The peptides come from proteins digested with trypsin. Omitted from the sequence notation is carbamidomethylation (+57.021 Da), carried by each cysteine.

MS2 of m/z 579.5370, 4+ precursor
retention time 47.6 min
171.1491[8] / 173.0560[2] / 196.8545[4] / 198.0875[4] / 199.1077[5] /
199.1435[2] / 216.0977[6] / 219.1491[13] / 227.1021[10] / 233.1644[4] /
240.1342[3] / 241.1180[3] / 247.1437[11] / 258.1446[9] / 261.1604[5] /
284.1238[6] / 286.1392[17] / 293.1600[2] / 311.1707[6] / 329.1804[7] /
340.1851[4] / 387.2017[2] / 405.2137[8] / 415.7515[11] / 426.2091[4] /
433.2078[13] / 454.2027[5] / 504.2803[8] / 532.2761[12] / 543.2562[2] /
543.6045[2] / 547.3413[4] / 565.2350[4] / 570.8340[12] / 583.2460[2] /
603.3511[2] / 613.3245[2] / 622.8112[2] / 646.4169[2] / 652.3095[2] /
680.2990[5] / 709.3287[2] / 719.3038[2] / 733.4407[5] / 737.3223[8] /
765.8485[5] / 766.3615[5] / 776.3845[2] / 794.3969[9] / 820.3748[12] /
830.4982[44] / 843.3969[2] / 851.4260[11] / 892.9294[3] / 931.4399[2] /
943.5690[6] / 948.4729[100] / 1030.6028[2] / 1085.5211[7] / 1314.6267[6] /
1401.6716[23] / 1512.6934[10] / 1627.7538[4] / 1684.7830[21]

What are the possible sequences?
N[Deamidated]GLFVVGPESASAHPGPACYRK
Posterior probability: 0.98

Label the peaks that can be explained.
* 794.3969 = y6
* 851.4260 = y7 +G
* 426.2091 = y7 2+
* 948.4729 = y8 +P
* 1085.5211 = y9 +H
* 1314.6267 = y12 +ASA
* 1401.6716 = y13 +S
* 765.8485 = y14 2+ +E
* 1627.7538 = y15 +P
* 543.2562 = y15 3+
* 1684.7830 = y16 +G
* 173.0560 = b2 +N[Deamidated]G
* 286.1392 = b3 +L
* 433.2078 = b4 +F
* 532.2761 = b5 +V
* 931.4399 = y8-NH3
* 1512.6934 = y14-H2O
* 613.3245 = b6-H2O
* 258.1446 = a3
* 405.2137 = a4
* 504.2803 = a5
* 171.1491 = int. VV-CO
* 199.1077 = int. PE-CO
* 199.1435 = int. VV
* 219.1491 = int. FV-CO
* 227.1021 = int. PE
* 233.1644 = int. LF-CO
* 247.1437 = int. FV
* 261.1604 = int. LF
* 284.1238 = int. GPE

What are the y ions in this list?
y6, y7, y8, y9, y12, y13, y14, y15 and y16.

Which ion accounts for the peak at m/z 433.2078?
That peak, m/z 433.2078, is b4: the first 4 residues (NGLF), charge 1+.

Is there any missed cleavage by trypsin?
1 altogether: after R21.

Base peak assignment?
The identity of the m/z 948.4729 peak is y8: the last 8 residues (PGPACYRK), charge 1+.